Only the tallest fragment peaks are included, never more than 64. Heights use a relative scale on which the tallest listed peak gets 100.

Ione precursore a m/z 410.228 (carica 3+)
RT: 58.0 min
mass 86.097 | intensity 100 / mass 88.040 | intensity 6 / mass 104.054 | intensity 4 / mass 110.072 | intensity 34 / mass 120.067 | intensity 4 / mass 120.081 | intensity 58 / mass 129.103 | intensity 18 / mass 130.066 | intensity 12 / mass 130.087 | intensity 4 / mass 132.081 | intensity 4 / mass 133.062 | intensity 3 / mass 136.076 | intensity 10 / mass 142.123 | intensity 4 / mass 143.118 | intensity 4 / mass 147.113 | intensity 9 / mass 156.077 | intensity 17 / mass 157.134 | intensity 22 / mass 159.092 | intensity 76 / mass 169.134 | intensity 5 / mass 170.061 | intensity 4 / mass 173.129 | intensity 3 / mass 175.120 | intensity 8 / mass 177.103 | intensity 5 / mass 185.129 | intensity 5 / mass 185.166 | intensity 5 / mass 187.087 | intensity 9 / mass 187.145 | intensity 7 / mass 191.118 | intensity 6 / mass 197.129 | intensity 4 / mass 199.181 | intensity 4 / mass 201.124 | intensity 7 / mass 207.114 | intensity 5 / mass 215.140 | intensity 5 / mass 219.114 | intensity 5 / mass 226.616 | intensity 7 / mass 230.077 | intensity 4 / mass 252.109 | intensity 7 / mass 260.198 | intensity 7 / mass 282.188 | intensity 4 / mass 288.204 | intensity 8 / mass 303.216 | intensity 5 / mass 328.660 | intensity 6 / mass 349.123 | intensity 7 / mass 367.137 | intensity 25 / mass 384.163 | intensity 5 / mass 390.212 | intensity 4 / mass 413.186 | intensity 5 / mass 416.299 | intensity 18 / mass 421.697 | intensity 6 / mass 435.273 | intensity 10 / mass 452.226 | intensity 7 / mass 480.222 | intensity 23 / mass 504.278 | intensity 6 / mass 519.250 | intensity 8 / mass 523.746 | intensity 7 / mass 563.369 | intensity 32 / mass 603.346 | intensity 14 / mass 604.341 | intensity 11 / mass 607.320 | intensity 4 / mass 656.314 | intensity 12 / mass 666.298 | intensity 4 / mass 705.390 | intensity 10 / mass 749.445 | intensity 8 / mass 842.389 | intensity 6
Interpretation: HNDIWFIRK, firm
Elemental formula: C58H85N17O13
Share of listed intensity explained: 62%
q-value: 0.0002
Precursor neutral mass: 1227.662 Da
Order not fixed by the main ion series: H1-N2
Assigned peaks: y(1)+ at 147.11 | y(2)+ at 303.22 | y(3)+ at 416.30 | y(4)+ at 563.37 | y(4)++ at 282.19 | y(5)+ at 749.45 | b(2)+ at 252.11 | b(3)+ at 367.14 | b(4)+ at 480.22 | b(5)+ at 666.30 | y(1)-H2O+ at 129.10 | y(1)-NH3+ at 130.09 | b(3)-H2O+ at 349.12 | a(4)+ at 452.23 | int(ND) at 230.08 | int(WFIR) at 603.35 | immonium L/I at 86.10 | immonium D at 88.04 | immonium H at 110.07 | immonium F at 120.08 | immonium W at 159.09

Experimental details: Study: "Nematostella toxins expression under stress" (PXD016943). This sample is of Nematostella vectensis origin. Recorded for this sample: material: whole polyps (3 females pooled); strain: North Carolina population; treatment: control (20 °C, normal conditions). Peptides were generated by digestion with trypsin. MS/MS on Q Exactive, fragmentation by HCD.